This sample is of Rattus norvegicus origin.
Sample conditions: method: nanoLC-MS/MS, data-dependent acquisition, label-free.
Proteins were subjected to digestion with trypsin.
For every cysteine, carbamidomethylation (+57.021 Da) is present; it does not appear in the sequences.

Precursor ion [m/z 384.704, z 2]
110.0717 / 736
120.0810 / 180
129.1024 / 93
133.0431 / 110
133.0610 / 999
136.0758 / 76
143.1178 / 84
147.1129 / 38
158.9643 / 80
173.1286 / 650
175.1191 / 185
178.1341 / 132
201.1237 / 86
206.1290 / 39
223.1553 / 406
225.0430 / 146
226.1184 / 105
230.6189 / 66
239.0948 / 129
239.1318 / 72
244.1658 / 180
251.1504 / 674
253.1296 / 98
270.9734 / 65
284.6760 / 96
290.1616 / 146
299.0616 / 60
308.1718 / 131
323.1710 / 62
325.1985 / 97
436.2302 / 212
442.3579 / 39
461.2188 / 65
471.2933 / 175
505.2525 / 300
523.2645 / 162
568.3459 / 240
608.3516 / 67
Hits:
  HLGQSLN (high, 95%)
Mods: none
Monoisotopic mass: 767.3926 Da
Share of listed intensity explained: 63%
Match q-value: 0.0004
Order taken from the database: H1-L2
Identified fragments: 110.0717 Imm-H, 133.0610 y1, 173.1286 int(SL-CO), 201.1237 int(SL), 223.1553 a2, 251.1504 b2, 253.1296 b5-H2O^2, 290.1616 b3-H2O, 308.1718 b3, 436.2302 b4, 505.2525 b5-H2O, 523.2645 b5